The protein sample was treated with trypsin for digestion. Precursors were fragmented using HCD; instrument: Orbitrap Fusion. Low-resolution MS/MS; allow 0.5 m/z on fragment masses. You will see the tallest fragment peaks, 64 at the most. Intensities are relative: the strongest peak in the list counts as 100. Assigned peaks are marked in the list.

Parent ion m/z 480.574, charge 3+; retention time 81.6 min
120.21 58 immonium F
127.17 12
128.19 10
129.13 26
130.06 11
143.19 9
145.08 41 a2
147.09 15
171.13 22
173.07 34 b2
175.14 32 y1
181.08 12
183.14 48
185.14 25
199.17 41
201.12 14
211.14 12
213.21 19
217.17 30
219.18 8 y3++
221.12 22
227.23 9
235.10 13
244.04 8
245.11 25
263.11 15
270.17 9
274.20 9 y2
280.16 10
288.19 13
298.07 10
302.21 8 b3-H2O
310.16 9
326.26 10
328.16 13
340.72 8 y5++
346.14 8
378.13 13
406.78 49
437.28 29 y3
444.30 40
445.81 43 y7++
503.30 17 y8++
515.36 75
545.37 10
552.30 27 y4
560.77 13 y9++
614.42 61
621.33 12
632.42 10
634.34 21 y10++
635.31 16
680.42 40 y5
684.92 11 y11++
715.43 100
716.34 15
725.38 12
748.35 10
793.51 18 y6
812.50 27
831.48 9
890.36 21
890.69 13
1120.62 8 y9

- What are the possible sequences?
    ATFDDPLKDYVR, almost certain, 99%

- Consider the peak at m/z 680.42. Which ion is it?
  The identity of the m/z 680.42 peak is y5: the last 5 residues (KDYVR), charge 1+.